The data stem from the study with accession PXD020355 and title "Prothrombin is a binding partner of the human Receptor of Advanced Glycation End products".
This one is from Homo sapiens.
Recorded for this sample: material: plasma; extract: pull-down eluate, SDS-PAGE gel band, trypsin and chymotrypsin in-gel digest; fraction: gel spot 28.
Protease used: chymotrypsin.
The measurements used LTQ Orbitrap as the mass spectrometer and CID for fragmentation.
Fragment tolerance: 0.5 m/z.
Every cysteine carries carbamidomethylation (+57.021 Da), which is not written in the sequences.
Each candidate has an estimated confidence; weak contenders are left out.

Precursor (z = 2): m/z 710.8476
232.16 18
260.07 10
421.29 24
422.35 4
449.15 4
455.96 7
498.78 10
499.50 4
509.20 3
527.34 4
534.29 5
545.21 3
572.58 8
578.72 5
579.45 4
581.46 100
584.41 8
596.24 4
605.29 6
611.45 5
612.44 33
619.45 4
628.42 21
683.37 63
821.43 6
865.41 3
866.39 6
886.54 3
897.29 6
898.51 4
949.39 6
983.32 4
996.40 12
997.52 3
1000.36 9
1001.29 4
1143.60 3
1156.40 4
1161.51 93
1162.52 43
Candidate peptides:
  CVPDQDTAIRVF	0.99
Mass error: -0.7 ppm
Intensity explained: 64%
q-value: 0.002
Precursor neutral mass: 1419.681 Da
Termini: one end was not made by the enzyme
Residues the ladder does not order: C1-V2, P3-D4, D6-T7
Peak identities: 421.29 = y3 +RVF | 534.29 = y4 +I | 605.29 = y5 +A | 821.43 = y7 +DT | 949.39 = y8 +Q | 1161.51 = y10 +PD | 581.46 = y10^2+ | 260.07 = b2 +CV | 1000.36 = b9 | 1156.40 = b10 +R | 578.72 = b10^2+ | 628.42 = b11^2+ +V | 1143.60 = y10-H2O | 983.32 = b9-NH3 | 232.16 = a2 | 422.35 = y3 isotope | 1001.29 = b9 isotope | 1162.52 = y10 isotope